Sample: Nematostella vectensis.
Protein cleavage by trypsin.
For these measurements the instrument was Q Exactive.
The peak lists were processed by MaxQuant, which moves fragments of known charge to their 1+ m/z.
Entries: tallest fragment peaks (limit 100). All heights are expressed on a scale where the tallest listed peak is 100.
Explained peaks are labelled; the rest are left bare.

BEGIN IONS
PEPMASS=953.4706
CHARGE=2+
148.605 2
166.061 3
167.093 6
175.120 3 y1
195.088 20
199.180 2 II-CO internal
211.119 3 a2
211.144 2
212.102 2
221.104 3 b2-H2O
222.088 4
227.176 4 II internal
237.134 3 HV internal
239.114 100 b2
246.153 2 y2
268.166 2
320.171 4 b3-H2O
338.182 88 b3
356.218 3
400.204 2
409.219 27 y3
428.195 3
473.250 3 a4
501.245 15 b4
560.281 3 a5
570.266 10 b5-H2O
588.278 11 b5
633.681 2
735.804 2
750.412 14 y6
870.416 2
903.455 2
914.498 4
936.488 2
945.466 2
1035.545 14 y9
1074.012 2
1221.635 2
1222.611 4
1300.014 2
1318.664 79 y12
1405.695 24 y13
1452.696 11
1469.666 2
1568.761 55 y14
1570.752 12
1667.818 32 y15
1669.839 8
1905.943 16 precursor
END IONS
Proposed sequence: THVYSPADVADIIDYAR [confident, 99%]
Chemical formula: C85H128N22O28
Theoretical neutral mass: 1904.9268 Da
Mass error: -0.1 ppm
Intensity explained: 82%
Protein: Beta-hexosaminidase (NEMVEDRAFT_v1g237718, A7RET7)
Protein positions: 247-263
Species: Nematostella vectensis